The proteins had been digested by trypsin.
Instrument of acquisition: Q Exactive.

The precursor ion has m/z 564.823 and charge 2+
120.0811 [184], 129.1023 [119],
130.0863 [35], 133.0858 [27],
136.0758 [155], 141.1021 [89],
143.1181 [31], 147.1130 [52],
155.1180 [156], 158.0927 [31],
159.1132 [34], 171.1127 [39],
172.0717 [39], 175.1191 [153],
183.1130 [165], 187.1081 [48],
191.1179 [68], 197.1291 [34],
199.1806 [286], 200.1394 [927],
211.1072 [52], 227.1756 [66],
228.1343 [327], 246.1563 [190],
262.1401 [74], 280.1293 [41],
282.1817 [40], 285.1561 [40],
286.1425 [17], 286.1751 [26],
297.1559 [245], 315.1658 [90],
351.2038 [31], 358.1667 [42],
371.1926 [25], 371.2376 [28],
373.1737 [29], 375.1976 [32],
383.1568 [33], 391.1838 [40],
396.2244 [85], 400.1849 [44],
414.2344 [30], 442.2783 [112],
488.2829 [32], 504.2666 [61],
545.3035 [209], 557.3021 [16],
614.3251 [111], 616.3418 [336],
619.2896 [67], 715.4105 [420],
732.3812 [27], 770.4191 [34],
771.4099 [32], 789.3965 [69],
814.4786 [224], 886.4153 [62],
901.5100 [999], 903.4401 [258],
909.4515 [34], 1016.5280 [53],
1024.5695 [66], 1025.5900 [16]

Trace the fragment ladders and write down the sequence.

A precursor at m/z 564.823 with charge 2+ means a neutral mass of 1127.631 Da.

Stepping through the y ions from the C-terminus, beginning from water plus a proton (19.018):
y1 175.1191: +156.1013 = R
y2 246.1563: +71.0372 = A
y3 375.1976: +129.0413 = E
y4 488.2829: +113.0853 = L/I
y5 545.3035: +57.0206 = G
y6 616.3418: +71.0383 = A
y7 715.4105: +99.0687 = V
y8 814.4786: +99.0681 = V
y9 901.5100: +87.0314 = S
From the last y ion up to MH+: 227.13 = a gap (could be A + R, or L/I + N, or Q + V, in either order)

b series, N-terminal end first, starting from the mass of a proton (1.007):
b2 228.1343: +227.1270 = a gap (could be A + R, or L/I + N, or Q + V, in either order)
b3 315.1658: +87.0315 = S
b4 414.2344: +99.0686 = V

What the steps support is <gap 227.1270>SVVAGLEAR; they leave the rest open. Any L could be I.

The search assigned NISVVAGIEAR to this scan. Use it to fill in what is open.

- NI: calculated 227.127, observed 227.1270
Total: 1127.630 Da calculated, 1127.631 Da from the precursor.

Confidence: near certain
Annotation:
m/z 143.12: int VA-CO
m/z 158.09: y1-NH3
m/z 159.11: int SV-CO
m/z 171.11: int VA
m/z 175.12: y1
m/z 187.11: int SV
m/z 200.14: a2
m/z 211.11: b2-NH3
m/z 228.13: b2
m/z 246.16: y2
m/z 286.18: int SVV
m/z 297.16: b3-H2O
m/z 315.17: b3
m/z 371.19: int AGIE
m/z 375.20: y3
m/z 396.22: b4-H2O
m/z 414.23: b4
m/z 488.28: y4
m/z 545.30: y5
m/z 616.34: y6
m/z 715.41: y7
m/z 814.48: y8
m/z 901.51: y9